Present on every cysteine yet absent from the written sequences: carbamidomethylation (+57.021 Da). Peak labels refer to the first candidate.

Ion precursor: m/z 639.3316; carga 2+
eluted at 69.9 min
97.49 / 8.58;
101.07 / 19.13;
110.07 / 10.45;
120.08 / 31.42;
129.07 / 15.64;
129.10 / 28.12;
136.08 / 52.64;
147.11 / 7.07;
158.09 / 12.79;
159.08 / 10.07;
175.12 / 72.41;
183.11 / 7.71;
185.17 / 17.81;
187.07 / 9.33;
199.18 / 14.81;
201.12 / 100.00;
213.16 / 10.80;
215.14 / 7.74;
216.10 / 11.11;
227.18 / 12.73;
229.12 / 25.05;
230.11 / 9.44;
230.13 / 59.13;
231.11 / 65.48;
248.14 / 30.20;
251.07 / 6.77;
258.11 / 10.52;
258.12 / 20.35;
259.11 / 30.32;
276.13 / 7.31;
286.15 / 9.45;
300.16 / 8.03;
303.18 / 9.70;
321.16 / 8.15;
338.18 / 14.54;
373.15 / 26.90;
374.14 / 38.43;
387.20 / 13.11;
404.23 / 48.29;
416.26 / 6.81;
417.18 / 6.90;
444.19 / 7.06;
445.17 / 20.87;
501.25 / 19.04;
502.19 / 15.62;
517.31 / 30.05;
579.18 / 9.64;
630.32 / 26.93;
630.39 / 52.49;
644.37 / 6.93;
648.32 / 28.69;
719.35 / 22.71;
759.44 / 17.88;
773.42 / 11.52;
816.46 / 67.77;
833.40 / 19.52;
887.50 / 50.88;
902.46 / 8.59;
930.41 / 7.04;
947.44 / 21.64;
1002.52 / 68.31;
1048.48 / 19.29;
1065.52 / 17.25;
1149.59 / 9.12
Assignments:
  175.12 y1
  1002.52 y9
  816.46 y7
  630.39 y5
  887.50 y8
  404.23 y3
  374.14 b3-NH3
  120.08 imm F
  259.11 b2-NH3
  248.14 a2
  517.31 y4
  630.32 precursor-H2O^2+
  373.15 b3-H2O
  445.17 b4-NH3
  258.12 b2-H2O
  101.07 a1
  759.44 y6
  129.07 int AG
  502.19 b5-NH3
  199.18 int LI-CO
  387.20 y3-NH3
  158.09 y1-NH3
  227.18 int LI
  258.11 int AGE
  159.08 int DA-CO
  303.18 y2
  286.15 y2-NH3
  230.11 int TQ
  187.07 int DA
  1149.59 y10
  300.16 int GEL
  215.14 int IT
  276.13 b2
  444.19 b4-H2O
Best candidate: QFDAGELITQR
Assignment confidence: 99%
Close rivals: none found
Modifications: none | Elemental formula: C55H88N16O19 | Precursor error: +5.9 ppm | Backbone bonds with an ion: 10 of 10 | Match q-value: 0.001 | Peptide ends: one end was not made by the enzyme

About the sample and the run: Conditions of this sample: organism: Montipora capitata; material: coral tissue and skeletal matrix. The protease here was trypsin. The instrument was Q Exactive, and the fragmentation method was HCD.